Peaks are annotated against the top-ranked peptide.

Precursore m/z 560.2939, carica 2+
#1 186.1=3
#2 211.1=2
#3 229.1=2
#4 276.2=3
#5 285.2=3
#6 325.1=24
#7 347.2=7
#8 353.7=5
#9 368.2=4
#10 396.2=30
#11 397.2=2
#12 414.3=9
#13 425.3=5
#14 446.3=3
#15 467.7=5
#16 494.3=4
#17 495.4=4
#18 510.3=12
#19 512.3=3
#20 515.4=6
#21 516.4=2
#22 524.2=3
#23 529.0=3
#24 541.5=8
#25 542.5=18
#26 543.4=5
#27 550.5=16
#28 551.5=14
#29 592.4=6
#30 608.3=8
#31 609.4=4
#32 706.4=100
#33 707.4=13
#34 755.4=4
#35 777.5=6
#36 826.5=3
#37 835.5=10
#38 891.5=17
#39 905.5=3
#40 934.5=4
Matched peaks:
276.2 y2
347.2 y3
510.3 y4
706.4 y6
353.7 y6²⁺
777.5 y7
891.5 y8
446.3 y8²⁺
229.1 b2
414.3 b4
211.1 b2-H2O
325.1 b3-H2O
396.2 b4-H2O
494.3 b5-NH3
755.4 b7-H2O
826.5 b8-H2O
707.4 y6 M+1
Possible peptides:
* EVNAPVYATR (near certain, 99%)
Modified residues: none | Elemental formula: C49H78N14O16 | Calculated mass: 1118.5720 Da | Precursor mass error: +1.1 ppm | Order taken from the database: E1-V2, P5-V6, T9-R10

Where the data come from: Sample details: medium: YCFA medium. The peptides come from proteins digested with trypsin. Fragmentation = CID. Fragment tolerance: 0.5 m/z.